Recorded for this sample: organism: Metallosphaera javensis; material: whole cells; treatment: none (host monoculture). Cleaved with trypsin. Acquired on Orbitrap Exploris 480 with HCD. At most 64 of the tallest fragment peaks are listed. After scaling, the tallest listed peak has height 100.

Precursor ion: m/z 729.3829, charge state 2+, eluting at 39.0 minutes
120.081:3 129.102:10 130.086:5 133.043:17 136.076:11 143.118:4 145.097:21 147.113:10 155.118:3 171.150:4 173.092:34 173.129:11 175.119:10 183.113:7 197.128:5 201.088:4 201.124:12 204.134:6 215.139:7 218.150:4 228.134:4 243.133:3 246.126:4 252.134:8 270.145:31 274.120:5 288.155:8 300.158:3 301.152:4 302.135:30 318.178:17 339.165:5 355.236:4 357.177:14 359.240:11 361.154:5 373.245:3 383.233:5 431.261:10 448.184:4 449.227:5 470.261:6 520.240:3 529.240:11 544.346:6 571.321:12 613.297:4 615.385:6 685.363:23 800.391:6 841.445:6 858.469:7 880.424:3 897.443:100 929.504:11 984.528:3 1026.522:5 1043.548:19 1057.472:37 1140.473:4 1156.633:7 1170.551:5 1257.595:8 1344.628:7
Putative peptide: TAEINAQDALINGK, probability 99%
Molecular formula: C61H104N18O23
Calculated mass: 1456.7522 Da
Bonds covered: 11 of 13
Stretches of unproven order: T1-A2, Q7-D8
Peak assignments: y1 147.113 | y2 204.134 | y3 318.178 | y4 431.261 | y5 544.346 | y6 615.385 | y8 858.469 | y9 929.504 | y10 1043.548 | y11 1156.633 | b2 173.092 | b3 302.135 | y1-H2O 129.102 | y1-NH3 130.086 | y3-NH3 301.152 | y8-NH3 841.445 | y10-NH3 1026.522 | a2 145.097 | int DAL 300.158 | int EIN-H2O 339.165 | int EIN 357.177